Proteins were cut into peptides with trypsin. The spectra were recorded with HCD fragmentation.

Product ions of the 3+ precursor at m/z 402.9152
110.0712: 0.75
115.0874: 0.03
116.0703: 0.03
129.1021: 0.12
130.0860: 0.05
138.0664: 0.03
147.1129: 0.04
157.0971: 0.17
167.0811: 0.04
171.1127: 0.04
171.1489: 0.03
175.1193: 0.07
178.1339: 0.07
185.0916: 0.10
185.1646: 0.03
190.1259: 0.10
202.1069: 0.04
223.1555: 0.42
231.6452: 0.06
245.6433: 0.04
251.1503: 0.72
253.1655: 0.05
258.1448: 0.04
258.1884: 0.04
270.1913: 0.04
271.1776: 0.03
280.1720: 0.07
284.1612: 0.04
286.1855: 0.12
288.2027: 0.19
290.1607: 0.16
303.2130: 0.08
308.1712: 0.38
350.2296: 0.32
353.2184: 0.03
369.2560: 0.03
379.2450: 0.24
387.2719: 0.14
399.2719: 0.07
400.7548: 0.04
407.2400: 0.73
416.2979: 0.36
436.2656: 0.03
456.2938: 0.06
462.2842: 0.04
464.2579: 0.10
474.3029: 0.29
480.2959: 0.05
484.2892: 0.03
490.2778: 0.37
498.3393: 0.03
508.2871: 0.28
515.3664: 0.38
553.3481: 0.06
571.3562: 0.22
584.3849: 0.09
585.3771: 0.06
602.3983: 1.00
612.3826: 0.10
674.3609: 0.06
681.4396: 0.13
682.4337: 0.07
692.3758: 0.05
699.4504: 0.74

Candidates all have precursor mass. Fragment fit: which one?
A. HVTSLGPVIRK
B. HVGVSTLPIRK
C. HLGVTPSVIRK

Candidate C: HLGVTPSVIRK.

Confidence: 99%
Assignments: imm. H (110.0712), y1-H2O (129.1021), y1-NH3 (130.0860), y1 (147.1129), internal GV (157.0971), internal PS-H2O (167.0811), internal LG (171.1127), internal PS (185.0916), a2 (223.1555), b5-H2O 2+ (245.6433), b2 (251.1503), internal GVT (258.1448), y4 2+ (258.1884), internal IR (270.1913), internal PSV (284.1612), y2-NH3 (286.1855), b3-H2O (290.1607), y2 (303.2130), b3 (308.1712), y6 2+ (350.2296), a4 (379.2450), y3-NH3 (399.2719), y7 2+ (400.7548), b4 (407.2400), y3 (416.2979), internal SVIR (456.2938), a5 (480.2959), b5-H2O (490.2778), y4-NH3 (498.3393), b5 (508.2871), y4 (515.3664), internal PSVIR (553.3481), y5-H2O (584.3849), y5-NH3 (585.3771), y5 (602.3983), b7-H2O (674.3609), y6-H2O (681.4396), b7 (692.3758), y6 (699.4504)